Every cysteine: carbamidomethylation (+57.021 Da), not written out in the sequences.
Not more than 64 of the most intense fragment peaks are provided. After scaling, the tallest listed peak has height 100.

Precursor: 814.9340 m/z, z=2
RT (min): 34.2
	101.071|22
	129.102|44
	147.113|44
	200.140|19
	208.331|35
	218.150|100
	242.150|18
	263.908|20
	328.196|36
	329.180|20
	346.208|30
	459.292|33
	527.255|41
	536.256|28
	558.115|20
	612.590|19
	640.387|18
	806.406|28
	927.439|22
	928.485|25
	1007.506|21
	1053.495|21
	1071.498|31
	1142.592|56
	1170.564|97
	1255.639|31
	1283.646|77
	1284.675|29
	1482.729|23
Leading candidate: AEAARIEGEGSVLQAK
Match confidence: fairly high, 90%
PTMs: none
Calculated monoisotopic mass: 1627.8529 Da
Error: +0.3 ppm
Matched intensity: 73%
Protein match: Major vault protein (MVP, Q14764)
Observed mass: 1627.853 Da
Residues whose order the peaks leave open: A1-E9, G10-S11
Assigned peaks: 218.150 (y2) | 1170.564 (b12) | 1283.646 (b13) | 129.102 (y1-H2O) | 147.113 (y1) | 527.255 (b11-H2O²⁺) | 328.196 (y3-H2O) | 459.292 (y4) | 1071.498 (b11) | 346.208 (y3) | 536.256 (b11²⁺) | 806.406 (p-NH3²⁺) | 1482.729 (b15) | 927.439 (b9) | 101.071 (Imm-Q) | 1053.495 (b11-H2O) | 329.180 (y3-NH3) | 200.140 (y2-H2O) | 242.150 (LQ internal)

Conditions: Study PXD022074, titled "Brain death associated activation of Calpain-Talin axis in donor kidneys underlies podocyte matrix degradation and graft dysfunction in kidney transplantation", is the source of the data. organism=Homo sapiens. Protease used: trypsin. Instrument | Q Exactive HF.